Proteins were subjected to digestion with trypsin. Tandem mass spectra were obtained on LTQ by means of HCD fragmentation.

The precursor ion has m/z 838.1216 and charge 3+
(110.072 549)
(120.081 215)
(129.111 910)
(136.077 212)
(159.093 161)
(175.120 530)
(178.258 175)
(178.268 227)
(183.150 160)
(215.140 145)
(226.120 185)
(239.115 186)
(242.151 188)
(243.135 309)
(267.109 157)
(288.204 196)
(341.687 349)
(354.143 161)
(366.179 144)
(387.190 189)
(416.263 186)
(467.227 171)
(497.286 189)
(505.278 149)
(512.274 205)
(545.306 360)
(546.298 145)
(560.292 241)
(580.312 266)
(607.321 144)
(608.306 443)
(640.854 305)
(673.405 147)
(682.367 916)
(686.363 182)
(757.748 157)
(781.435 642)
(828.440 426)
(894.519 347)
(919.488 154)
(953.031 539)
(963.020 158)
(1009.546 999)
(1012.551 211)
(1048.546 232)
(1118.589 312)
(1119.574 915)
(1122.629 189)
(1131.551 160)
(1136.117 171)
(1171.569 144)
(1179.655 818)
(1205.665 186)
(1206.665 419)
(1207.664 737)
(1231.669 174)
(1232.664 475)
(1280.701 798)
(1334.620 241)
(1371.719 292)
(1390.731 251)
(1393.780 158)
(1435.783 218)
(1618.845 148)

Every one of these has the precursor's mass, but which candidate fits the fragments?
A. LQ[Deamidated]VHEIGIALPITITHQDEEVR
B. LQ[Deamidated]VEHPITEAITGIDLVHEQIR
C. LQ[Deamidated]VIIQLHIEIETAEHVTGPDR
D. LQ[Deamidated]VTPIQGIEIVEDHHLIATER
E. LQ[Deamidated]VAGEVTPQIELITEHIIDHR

B, i.e. LQ[Deamidated]VEHPITEAITGIDLVHEQIR. b and y ions with a match: 4 for A, 25 for B, 2 for C, 3 for D and 3 for E.

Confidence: 90%
Fragment assignments: Imm-H 110.072, y1 175.120, a2 215.140, int EH-CO 239.115, int QI 242.151, b2 243.135, int EH 267.109, y2 288.204, y5++ 341.687, int VEH 366.179, int TGID 387.190, y3 416.263, y8++ 505.278, int PITEA 512.274, y4 545.306, b10++ 560.292, a5 580.312, b5 608.306, y11++ 640.854, y5 682.367, y6 781.435, y7 894.519, b8 919.488, y17++ 953.031, y8 1009.546, y18-H2O++ 1012.551, b9 1048.546, b10 1119.574, y9 1122.629, y10 1179.655, b11 1232.664, y11 1280.701, b13 1390.731, y12 1393.780, b15 1618.845